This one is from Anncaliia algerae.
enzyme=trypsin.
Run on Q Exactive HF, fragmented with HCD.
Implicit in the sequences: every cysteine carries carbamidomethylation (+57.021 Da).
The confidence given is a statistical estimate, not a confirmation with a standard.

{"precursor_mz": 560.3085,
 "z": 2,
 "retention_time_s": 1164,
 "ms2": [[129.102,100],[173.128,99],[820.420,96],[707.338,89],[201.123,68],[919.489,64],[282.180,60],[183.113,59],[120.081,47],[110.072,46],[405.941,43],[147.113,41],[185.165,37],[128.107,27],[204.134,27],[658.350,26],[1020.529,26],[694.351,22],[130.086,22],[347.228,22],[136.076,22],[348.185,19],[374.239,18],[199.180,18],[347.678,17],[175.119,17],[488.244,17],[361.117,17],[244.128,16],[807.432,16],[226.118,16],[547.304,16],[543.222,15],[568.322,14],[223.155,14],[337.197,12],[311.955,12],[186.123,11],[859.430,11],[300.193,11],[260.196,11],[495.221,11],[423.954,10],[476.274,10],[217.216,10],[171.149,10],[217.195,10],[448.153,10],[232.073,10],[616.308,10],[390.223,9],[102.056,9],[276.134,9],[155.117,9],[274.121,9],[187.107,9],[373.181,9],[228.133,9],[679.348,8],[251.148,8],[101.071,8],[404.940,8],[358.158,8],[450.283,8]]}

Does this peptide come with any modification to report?
None.

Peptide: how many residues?
Length: 10 residues.

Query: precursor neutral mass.
1118.602 Da, obtained as 2 × (m/z − 1.00728).

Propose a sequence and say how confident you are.
* VTVICAESIK - 99%

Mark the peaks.
102.06: immonium E
129.10: y(1)-H2O
130.09: y(1)-NH3
147.11: y(1)
173.13: a(2)
183.11: b(2)-H2O
201.12: b(2)
232.07: int(CA)
260.20: y(2)
274.12: int(IC)
282.18: b(3)-H2O
300.19: b(3)
347.23: y(3)
361.12: int(CAE)
476.27: y(4)
547.30: y(5)
707.34: y(6)
820.42: y(7)
919.49: y(8)
1020.53: y(9)

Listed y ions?
y1, y2, y3, y4, y5, y6, y7, y8 and y9.

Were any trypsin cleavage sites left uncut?
It has none.

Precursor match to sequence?
Calculated m/z 560.3075 implies an error of +1.7 ppm.

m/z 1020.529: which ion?
The peak at m/z 1020.529 is assigned to y(9), which represents the last 9 residues (TVICAESIK), charge 1+.